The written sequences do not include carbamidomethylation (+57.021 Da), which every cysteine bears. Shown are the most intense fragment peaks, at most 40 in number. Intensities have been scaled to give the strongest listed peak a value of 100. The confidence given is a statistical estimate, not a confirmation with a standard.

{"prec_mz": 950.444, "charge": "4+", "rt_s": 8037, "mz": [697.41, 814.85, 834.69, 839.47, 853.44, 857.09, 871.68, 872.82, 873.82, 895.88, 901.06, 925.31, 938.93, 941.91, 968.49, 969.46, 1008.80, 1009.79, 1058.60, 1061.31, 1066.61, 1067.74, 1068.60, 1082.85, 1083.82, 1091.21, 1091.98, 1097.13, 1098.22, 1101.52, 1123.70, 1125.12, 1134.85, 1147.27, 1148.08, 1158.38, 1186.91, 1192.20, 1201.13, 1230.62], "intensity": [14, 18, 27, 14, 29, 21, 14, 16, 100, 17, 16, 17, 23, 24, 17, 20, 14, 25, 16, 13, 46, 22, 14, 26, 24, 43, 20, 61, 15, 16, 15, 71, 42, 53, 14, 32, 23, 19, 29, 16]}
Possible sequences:
1. TPEVTCVVVDVSHEDPEVQ[Deamidated]FNWYVDGVEVHNAK (prob. 50%)
2. TPEVTCVVVDVSHEDPEVQFN[Deamidated]WYVDGVEVHNAK (prob. 20%)
3. other (prob. 30%)
Too few site-determining ions to place the modification firmly.
Precursor neutral mass: 3797.747 Da
Assignments, taking the likeliest candidate: 697.41 y6, 839.47 y14 2+, 853.44 y8, 968.49 y9, 1066.61 y18 2+, 1091.21 y28 3+, 1125.12 y29 3+, 1134.85 b20 2+, 1192.20 b21 2+, 1201.13 y31 3+, 1230.62 y11

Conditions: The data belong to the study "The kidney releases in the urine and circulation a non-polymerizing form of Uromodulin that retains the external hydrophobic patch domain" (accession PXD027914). Material from Homo sapiens was analysed. Sample details: method: Orbitrap Fusion Lumos, trypsin digest, CID. The digesting enzyme was trypsin. Fragmentation | CID. Low-resolution MS/MS; allow 0.5 m/z on fragment masses.